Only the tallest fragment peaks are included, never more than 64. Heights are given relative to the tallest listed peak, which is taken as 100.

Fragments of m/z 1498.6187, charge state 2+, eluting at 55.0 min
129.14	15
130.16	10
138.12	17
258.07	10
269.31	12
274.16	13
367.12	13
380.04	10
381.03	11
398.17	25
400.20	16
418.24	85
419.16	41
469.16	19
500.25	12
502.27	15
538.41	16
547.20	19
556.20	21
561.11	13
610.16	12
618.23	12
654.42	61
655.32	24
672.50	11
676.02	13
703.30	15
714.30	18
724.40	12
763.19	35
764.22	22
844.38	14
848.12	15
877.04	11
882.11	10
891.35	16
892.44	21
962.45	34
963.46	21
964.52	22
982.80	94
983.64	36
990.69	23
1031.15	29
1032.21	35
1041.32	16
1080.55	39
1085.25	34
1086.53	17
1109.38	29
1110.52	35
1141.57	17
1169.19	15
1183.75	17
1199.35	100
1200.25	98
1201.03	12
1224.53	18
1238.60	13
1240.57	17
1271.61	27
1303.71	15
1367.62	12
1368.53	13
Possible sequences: {"EGTQASEGYFSQSQEEEFAQSEEPCAK": "90%"}
Mods: none
Chemical formula: C125H182N32O52S
Error: -2.4 ppm
Bonds covered: 10 of 26
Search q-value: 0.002
Order not fixed by the main ion series: E1-E7, G8-E15, P24-K27
Marked peaks: y4 = 418.24; y7 = 763.19; y9 = 962.45; y10 = 1109.38; b4-H2O = 398.17; y7 isotope = 764.22; b6-H2O = 556.20; y9 isotope = 963.46; b5-H2O = 469.16; y5 = 547.20; y8 = 891.35; y4-H2O = 400.20; b7 = 703.30; y1-H2O = 129.14; y11 = 1238.60; y6 = 676.02; y12 = 1367.62

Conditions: Sample from Mus musculus. The proteins had been digested by trypsin. Instrument: Orbitrap Fusion; fragmentation: HCD. MS2 resolution: low (0.5 m/z tolerance).